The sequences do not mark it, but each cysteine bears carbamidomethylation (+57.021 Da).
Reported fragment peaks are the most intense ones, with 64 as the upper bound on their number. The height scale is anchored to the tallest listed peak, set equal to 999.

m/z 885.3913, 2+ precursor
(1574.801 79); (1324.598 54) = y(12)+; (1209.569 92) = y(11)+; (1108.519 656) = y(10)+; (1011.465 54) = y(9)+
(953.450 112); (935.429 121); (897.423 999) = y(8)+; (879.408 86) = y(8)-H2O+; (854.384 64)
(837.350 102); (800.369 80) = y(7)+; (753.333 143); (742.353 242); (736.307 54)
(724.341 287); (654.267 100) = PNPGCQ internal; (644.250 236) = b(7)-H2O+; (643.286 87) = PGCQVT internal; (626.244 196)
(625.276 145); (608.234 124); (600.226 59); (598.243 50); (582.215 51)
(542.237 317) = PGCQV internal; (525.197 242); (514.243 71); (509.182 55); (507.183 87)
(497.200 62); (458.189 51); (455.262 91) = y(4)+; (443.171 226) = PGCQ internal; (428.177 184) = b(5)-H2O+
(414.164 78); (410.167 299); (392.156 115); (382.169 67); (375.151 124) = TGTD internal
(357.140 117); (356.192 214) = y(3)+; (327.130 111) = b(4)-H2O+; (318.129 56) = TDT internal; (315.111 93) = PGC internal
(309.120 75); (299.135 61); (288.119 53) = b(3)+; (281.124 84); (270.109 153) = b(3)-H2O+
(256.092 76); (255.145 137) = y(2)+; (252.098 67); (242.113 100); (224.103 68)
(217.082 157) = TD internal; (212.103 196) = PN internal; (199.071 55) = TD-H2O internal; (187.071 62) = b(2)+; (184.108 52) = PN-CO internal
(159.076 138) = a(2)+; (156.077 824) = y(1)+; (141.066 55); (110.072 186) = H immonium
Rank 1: EGTGTDTPNPGCQVTVH [near certain]
PTMs: only the fixed ones | Formula: C71H112N22O29S | Share of listed intensity explained: 62% | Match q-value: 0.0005 | Organism: Spodoptera frugiperda | Order not shown by the fragments: E1-G2, G4-T5, G11-Q13

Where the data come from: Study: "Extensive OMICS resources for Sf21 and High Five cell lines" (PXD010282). Species in the dataset: Spodoptera frugiperda and Trichoplusia ni. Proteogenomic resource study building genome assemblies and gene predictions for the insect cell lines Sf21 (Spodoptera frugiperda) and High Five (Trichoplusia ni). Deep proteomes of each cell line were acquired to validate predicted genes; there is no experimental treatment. Experimental condition: strain: Sf21; material: cells; extract: tryptic peptides, high pH reversed-phase prefractionated; method: MaxQuant Andromeda peak list, HCD FTMS. Proteolytic enzyme: trypsin. Note that fragments of known charge are reported as if singly charged.